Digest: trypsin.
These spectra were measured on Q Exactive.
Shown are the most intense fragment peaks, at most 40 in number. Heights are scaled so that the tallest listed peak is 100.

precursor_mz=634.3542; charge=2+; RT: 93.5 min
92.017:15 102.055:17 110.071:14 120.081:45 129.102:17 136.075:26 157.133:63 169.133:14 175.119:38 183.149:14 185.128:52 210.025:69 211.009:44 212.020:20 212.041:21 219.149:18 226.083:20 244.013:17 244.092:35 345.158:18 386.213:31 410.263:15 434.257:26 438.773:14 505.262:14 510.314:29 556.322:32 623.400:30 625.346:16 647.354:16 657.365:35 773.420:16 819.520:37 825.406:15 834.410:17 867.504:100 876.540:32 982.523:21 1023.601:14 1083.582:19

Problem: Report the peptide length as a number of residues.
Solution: A total of 12 residues.

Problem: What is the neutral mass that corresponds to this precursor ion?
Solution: The value is 1266.694 Da, the product of (m/z − 1.00728) and 2.

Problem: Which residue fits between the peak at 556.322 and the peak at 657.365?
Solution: The observed gap, 101.043, agrees with the residue mass of threonine (T), 101.048.

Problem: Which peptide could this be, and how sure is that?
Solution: ALTDPLTGLPNR, probability 0.99

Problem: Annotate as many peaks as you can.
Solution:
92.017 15 ?
102.055 17 ?
110.071 14 ?
120.081 45 ?
129.102 17 ?
136.075 26 ?
157.133 63 a2
169.133 14 ?
175.119 38 y1
183.149 14 ?
185.128 52 b2
210.025 69 ?
211.009 44 ?
212.020 20 ?
212.041 21 ?
219.149 18 ?
226.083 20 ?
244.013 17 ?
244.092 35 ?
345.158 18 ?
386.213 31 y3
410.263 15 ?
434.257 26 y8(2+)
438.773 14 ?
505.262 14 ?
510.314 29 ?
556.322 32 y5
623.400 30 ?
625.346 16 precursor-H2O(2+)
647.354 16 ?
657.365 35 y6
773.420 16 ?
819.520 37 ?
825.406 15 ?
834.410 17 ?
867.504 100 y8
876.540 32 ?
982.523 21 y9
1023.601 14 ?
1083.582 19 y10
Probably mixed in: ENFGPVLHVVR [z=2] - b2 244.092, y4 510.314, y5 623.400, y7 819.520, y8 876.540